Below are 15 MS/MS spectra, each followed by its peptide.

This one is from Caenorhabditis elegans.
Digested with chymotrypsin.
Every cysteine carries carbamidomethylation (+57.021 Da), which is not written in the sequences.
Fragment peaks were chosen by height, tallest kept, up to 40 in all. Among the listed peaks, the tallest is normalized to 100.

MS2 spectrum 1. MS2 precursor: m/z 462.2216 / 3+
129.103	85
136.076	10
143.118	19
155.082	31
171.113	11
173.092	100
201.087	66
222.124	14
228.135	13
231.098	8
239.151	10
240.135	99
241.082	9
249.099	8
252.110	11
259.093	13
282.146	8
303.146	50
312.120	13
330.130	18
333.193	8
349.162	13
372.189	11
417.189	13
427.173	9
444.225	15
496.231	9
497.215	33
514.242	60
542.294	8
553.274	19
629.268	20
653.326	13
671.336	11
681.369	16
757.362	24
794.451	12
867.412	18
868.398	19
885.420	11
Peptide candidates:
#1 AEEAVQKDPNHF [99%]
PTMs: none; Precursor error: +0.8 ppm
Identified fragments: [(143.118, "AV-CO internal"), (171.113, "AV internal"), (173.092, "a2"), (201.087, "b2"), (228.135, "VQ internal"), (231.098, "EE-CO internal"), (241.082, "EE-H2O internal"), (252.110, "NH internal"), (259.093, "EE internal"), (303.146, "y2"), (312.120, "b3-H2O"), (330.130, "b3"), (349.162, "PNH internal"), (372.189, "QKD internal"), (417.189, "y3"), (496.231, "y4-H2O"), (497.215, "y4-NH3"), (514.242, "y4"), (629.268, "y5"), (757.362, "y6"), (867.412, "y7-H2O"), (868.398, "y7-NH3"), (885.420, "y7")]

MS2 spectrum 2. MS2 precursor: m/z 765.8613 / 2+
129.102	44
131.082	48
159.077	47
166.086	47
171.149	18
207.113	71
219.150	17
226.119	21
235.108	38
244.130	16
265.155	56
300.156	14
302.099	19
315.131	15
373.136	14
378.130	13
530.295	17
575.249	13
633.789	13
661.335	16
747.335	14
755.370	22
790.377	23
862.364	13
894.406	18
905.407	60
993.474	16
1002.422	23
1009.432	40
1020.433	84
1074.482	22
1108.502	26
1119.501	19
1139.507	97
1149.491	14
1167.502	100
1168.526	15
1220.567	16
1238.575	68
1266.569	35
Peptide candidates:
#1 SADKKMEDDFVVF [99%]
PTMs: none; Precursor error: +0.6 ppm
Identified fragments: [(131.082, "a2"), (159.077, "b2"), (166.086, "y1"), (244.130, "DK internal"), (265.155, "y2"), (378.130, "DDF internal"), (530.295, "b5"), (575.249, "b10-H2O(2+)"), (633.789, "b11(2+)"), (661.335, "b6"), (790.377, "b7"), (905.407, "b8"), (1002.422, "b9-H2O"), (1020.433, "b9"), (1139.507, "a10"), (1149.491, "b10-H2O"), (1167.502, "b10"), (1238.575, "a11"), (1266.569, "b11")]

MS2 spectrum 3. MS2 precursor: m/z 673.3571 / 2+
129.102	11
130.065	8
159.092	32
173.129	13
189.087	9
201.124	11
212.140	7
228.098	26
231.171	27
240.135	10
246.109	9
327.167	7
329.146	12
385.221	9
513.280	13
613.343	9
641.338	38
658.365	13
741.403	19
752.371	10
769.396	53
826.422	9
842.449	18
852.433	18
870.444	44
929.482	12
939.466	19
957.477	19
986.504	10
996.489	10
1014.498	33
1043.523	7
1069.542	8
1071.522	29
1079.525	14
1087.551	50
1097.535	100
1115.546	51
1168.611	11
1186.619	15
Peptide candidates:
#1 LDRQQQTSGTVL [99%]
PTMs: none; Precursor error: -0.1 ppm
Identified fragments: [(189.087, "TS internal"), (201.124, "a2"), (228.098, "TSG-H2O internal"), (231.171, "y2"), (246.109, "TSG internal"), (385.221, "b3"), (513.280, "b4"), (613.343, "a5"), (641.338, "b5"), (741.403, "a6"), (752.371, "b6-NH3"), (769.396, "b6"), (842.449, "a7"), (852.433, "b7-H2O"), (870.444, "b7"), (929.482, "a8"), (939.466, "b8-H2O"), (957.477, "b8"), (986.504, "a9"), (996.489, "b9-H2O"), (1014.498, "b9"), (1087.551, "a10"), (1097.535, "b10-H2O"), (1115.546, "b10")]

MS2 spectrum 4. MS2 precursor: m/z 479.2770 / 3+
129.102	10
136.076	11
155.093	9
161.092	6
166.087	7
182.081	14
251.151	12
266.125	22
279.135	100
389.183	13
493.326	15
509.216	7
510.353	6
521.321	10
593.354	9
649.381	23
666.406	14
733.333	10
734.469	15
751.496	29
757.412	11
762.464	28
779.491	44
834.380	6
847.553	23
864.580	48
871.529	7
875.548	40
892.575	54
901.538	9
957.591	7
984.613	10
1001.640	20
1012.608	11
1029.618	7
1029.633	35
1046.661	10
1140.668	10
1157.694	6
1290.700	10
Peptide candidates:
#1 KGRPVAGIIHQPY [99%]
PTMs: none; Precursor error: -0.3 ppm
Identified fragments: [(136.076, "immonium Y"), (182.081, "y1"), (251.151, "IH internal"), (266.125, "HQ internal"), (279.135, "y2"), (389.183, "y3-H2O"), (521.321, "b5-NH3"), (649.381, "b7-NH3"), (666.406, "b7"), (751.496, "a8"), (762.464, "b8-NH3"), (779.491, "b8"), (864.580, "a9"), (875.548, "b9-NH3"), (892.575, "b9"), (1001.640, "a10"), (1012.608, "b10-NH3"), (1029.633, "b10"), (1140.668, "b11-NH3"), (1157.694, "b11"), (1290.700, "y12-NH3")]

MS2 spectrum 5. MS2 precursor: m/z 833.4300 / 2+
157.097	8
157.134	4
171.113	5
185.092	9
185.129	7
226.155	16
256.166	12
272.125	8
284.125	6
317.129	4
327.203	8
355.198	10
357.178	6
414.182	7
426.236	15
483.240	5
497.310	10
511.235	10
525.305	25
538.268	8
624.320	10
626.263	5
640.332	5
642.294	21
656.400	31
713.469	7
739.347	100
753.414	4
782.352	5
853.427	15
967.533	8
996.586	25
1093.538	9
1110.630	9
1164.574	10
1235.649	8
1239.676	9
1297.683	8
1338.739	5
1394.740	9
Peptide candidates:
#1 GVDPPCGVLDPKEAVL [90%]
PTMs: only the fixed ones; Precursor error: +0.7 ppm
Identified fragments: [(157.097, "b2"), (272.125, "b3"), (626.263, "b6"), (656.400, "y6"), (753.414, "y7-H2O"), (782.352, "b8"), (1297.683, "y12"), (1394.740, "y13")]

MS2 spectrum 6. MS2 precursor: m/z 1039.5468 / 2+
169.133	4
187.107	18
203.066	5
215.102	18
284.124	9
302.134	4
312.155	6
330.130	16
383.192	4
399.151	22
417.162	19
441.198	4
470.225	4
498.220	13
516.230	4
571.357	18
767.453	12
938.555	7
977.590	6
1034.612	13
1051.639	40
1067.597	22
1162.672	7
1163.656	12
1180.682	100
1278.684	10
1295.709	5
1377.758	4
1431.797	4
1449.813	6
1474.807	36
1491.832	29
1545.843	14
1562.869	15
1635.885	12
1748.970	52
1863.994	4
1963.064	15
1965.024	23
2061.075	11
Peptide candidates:
#1 DVDSVAPVDEGPIGRPVRSL [99%]
PTMs: none; Precursor error: -0.6 ppm
Identified fragments: [(187.107, "a2"), (203.066, "DS internal"), (215.102, "b2"), (284.124, "EGP internal"), (302.134, "a3"), (312.155, "PVD internal"), (330.130, "b3"), (383.192, "APVD internal"), (399.151, "b4-H2O"), (417.162, "b4"), (441.198, "PVDE internal"), (498.220, "b5-H2O"), (516.230, "b5"), (571.357, "y5"), (767.453, "y7-NH3"), (977.590, "y9-NH3"), (1034.612, "y10-NH3"), (1051.639, "y10"), (1162.672, "y11-H2O"), (1163.656, "y11-NH3"), (1180.682, "y11"), (1278.684, "y12-NH3"), (1295.709, "y12"), (1377.758, "y13-NH3"), (1474.807, "y14-NH3"), (1491.832, "y14"), (1545.843, "y15-NH3"), (1562.869, "y15"), (1748.970, "y17"), (1863.994, "y18"), (1963.064, "y19")]

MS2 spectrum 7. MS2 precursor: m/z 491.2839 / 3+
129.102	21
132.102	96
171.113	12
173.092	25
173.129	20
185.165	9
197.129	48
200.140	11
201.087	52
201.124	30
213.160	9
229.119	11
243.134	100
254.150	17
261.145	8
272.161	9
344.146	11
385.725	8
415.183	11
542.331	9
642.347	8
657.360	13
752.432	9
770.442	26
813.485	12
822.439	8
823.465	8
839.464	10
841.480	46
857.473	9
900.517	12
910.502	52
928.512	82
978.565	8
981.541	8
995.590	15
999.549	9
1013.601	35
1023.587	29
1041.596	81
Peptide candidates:
#1 AKKVDDLASLVAEL [99%]
PTMs: none; Precursor error: +0.3 ppm
Identified fragments: [(132.102, "y1"), (171.113, "VA internal"), (173.092, "AE-CO internal"), (173.129, "SL-CO internal"), (185.165, "LV-CO internal"), (200.140, "b2"), (201.087, "AE internal"), (201.124, "SL internal"), (213.160, "LV internal"), (229.119, "DL internal"), (243.134, "y2-H2O"), (254.150, "LAS-H2O internal"), (261.145, "y2"), (272.161, "LAS internal"), (344.146, "DDL internal"), (385.725, "b7(2+)"), (415.183, "DDLA internal"), (542.331, "b5"), (657.360, "b6"), (752.432, "b7-H2O"), (770.442, "b7"), (813.485, "a8"), (823.465, "b8-H2O"), (841.480, "b8"), (900.517, "a9"), (910.502, "b9-H2O"), (928.512, "b9"), (1013.601, "a10"), (1023.587, "b10-H2O"), (1041.596, "b10")]

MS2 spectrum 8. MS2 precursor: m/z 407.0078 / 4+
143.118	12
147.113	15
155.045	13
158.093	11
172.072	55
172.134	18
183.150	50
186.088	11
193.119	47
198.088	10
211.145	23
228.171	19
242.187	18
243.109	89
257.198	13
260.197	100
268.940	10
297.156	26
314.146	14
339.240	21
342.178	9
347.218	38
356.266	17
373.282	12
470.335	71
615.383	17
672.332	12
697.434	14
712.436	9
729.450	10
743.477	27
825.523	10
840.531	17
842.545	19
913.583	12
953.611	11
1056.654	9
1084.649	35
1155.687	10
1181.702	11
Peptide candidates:
#1 AGNAVKKVKSTAPIKL [90%]
PTMs: none; Precursor error: -0.9 ppm
Identified fragments: [(242.187, "y2-H2O"), (243.109, "b3"), (260.197, "y2"), (314.146, "b4"), (339.240, "PIK internal"), (342.178, "GNAV internal"), (356.266, "VKK internal"), (373.282, "y3"), (470.335, "y4"), (729.450, "y7"), (1056.654, "a11"), (1084.649, "b11"), (1155.687, "b12")]

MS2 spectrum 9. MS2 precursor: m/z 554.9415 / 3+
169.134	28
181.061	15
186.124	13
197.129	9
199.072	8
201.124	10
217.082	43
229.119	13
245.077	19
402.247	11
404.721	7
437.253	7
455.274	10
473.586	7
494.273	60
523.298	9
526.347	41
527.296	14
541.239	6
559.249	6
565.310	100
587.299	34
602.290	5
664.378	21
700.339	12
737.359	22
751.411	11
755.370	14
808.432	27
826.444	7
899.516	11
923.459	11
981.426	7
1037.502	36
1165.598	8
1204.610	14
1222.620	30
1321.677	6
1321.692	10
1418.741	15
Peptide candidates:
#1 DEPVGKNDGSVAGVRY [99%]
PTMs: none; Precursor error: +1.1 ppm
Identified fragments: [(169.134, "PV-CO internal"), (186.124, "GK internal"), (197.129, "PV internal"), (217.082, "a2"), (245.077, "b2"), (404.721, "y8(2+)"), (437.253, "y3"), (473.586, "y14(3+)"), (494.273, "y4"), (541.239, "b11-NH3(2+)"), (565.310, "y5"), (664.378, "y6"), (751.411, "y7"), (808.432, "y8"), (923.459, "y9"), (981.426, "b10-H2O"), (1037.502, "y10"), (1165.598, "y11"), (1204.610, "y12-H2O"), (1222.620, "y12"), (1321.692, "y13"), (1418.741, "y14")]

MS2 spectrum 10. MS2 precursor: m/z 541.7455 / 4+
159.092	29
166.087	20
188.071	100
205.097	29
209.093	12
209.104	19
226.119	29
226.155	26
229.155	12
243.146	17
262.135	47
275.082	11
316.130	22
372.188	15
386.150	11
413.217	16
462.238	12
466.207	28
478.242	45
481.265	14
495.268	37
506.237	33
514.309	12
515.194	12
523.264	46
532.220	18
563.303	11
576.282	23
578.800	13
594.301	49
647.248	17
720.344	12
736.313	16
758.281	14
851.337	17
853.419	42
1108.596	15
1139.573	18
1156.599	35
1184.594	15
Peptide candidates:
#1 KGEAHAPKSMFEDCNKEW [90%]
PTMs: only the fixed ones; Precursor error: +0.7 ppm
Identified fragments: [(159.092, "immonium W"), (205.097, "y1"), (262.135, "b5(2+)"), (316.130, "y2-H2O"), (372.188, "NKE internal"), (462.238, "y3"), (495.268, "a5"), (506.237, "b5-NH3"), (523.264, "b5"), (532.220, "CNKE internal"), (576.282, "y4"), (594.301, "b6"), (720.344, "PKSMFE internal"), (736.313, "y5"), (851.337, "y6"), (1156.599, "a11"), (1184.594, "b11")]

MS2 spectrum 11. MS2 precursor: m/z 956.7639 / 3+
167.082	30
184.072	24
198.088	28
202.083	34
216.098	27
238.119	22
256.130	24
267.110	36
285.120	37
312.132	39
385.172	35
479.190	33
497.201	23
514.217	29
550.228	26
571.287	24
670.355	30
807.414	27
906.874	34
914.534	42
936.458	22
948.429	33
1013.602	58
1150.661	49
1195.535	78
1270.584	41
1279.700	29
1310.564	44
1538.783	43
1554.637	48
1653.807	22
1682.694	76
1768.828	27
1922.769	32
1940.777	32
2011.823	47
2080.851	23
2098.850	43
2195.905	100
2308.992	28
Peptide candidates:
#1 AGSNPSAEEGAEDDGSDEHVERGIDIVL [90%]
PTMs: none; Precursor error: +0.2 ppm
Identified fragments: [(198.088, "b3-H2O"), (216.098, "b3"), (238.119, "PSA-H2O internal"), (256.130, "PSA internal"), (312.132, "b4-H2O"), (385.172, "PSAE internal"), (497.201, "b6-NH3"), (514.217, "PSAEE internal"), (914.534, "y8"), (1013.602, "y9"), (1150.661, "y10"), (1279.700, "y11"), (1310.564, "b26-H2O(2+)"), (1538.783, "y14"), (1653.807, "y15"), (1768.828, "y16")]

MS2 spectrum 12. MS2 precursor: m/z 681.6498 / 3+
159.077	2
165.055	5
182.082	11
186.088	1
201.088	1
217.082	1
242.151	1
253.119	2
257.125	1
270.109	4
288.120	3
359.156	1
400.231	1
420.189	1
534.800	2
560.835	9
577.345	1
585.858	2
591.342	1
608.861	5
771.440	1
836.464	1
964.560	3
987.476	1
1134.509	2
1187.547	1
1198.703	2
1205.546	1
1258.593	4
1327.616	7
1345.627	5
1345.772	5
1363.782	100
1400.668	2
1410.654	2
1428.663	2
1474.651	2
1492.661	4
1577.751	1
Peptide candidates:
#1 ASEAGKKVGDAEDSM(ox)IQGAY [90%]
PTMs: oxidation on M15; Precursor error: +0.6 ppm
Identified fragments: [(159.077, "b2"), (182.082, "y1"), (253.119, "y2"), (257.125, "QGA internal"), (270.109, "b3-H2O"), (288.120, "b3"), (359.156, "b4"), (420.189, "y4-H2O"), (771.440, "b8"), (1258.593, "b13"), (1327.616, "b14-H2O"), (1345.627, "b14"), (1428.663, "b15-CH4SO"), (1474.651, "b15-H2O"), (1492.661, "b15")]

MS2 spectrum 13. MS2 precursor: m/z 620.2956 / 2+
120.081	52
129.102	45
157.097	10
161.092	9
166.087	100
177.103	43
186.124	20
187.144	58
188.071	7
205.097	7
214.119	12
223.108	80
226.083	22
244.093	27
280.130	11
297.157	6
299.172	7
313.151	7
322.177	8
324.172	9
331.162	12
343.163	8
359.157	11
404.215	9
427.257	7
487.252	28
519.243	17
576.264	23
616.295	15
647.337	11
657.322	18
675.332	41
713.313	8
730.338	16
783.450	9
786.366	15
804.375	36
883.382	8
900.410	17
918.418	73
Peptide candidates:
#1 STKSDGVENVGF [99%]
PTMs: none; Precursor error: -1.0 ppm
Identified fragments: [(120.081, "immonium F"), (129.102, "GV-CO internal"), (157.097, "GV internal"), (161.092, "a2"), (166.087, "y1"), (186.124, "NV-CO internal"), (205.097, "y2-H2O"), (214.119, "NV internal"), (223.108, "y2"), (226.083, "EN-H2O internal"), (244.093, "EN internal"), (299.172, "b3-H2O"), (313.151, "KSD-H2O internal"), (322.177, "y3"), (331.162, "KSD internal"), (343.163, "VEN internal"), (359.157, "SDGV internal"), (404.215, "b4"), (519.243, "b5"), (576.264, "b6"), (647.337, "a7"), (657.322, "b7-H2O"), (675.332, "b7"), (786.366, "b8-H2O"), (804.375, "b8"), (900.410, "b9-H2O"), (918.418, "b9")]

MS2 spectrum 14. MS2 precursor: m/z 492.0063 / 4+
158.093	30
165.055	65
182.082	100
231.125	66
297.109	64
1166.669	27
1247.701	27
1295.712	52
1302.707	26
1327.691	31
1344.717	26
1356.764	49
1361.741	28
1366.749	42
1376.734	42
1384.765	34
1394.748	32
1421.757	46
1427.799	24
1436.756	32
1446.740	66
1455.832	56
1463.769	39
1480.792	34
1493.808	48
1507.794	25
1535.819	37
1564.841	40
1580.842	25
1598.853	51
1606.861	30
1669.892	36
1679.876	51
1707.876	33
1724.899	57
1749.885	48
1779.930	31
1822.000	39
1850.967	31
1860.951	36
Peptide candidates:
#1 NAEAHRDRILGKHVADY [90%]
PTMs: none; Precursor error: -0.8 ppm
Identified fragments: [(158.093, "a2"), (182.082, "y1"), (297.109, "y2"), (1344.717, "b12-NH3"), (1361.741, "b12"), (1480.792, "b13-H2O"), (1580.842, "b14-NH3"), (1779.930, "y15"), (1850.967, "y16")]

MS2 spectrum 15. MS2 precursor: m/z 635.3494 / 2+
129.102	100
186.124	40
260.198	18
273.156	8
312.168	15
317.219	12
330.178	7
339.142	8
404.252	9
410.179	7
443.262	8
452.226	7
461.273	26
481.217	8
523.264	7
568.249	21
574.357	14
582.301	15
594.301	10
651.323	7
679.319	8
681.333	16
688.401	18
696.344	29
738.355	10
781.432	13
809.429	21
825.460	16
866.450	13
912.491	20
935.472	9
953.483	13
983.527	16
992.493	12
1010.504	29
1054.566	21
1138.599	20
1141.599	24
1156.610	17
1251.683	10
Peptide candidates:
#1 KSAASHNIGSGKL [99%]
PTMs: none; Precursor error: +0.4 ppm
Identified fragments: [(186.124, "GK internal"), (260.198, "y2"), (273.156, "SGK internal"), (317.219, "y3"), (330.178, "GSGK internal"), (339.142, "SHN internal"), (404.252, "y4"), (410.179, "ASHN internal"), (443.262, "y5-H2O"), (452.226, "SHNI internal"), (461.273, "y5"), (574.357, "y6"), (582.301, "b6"), (679.319, "b7-NH3"), (688.401, "y7"), (696.344, "b7"), (781.432, "a8"), (809.429, "b8"), (825.460, "y8"), (866.450, "b9"), (912.491, "y9"), (935.472, "b10-H2O"), (953.483, "b10"), (983.527, "y10"), (992.493, "b11-H2O"), (1010.504, "b11"), (1054.566, "y11"), (1138.599, "b12"), (1141.599, "y12")]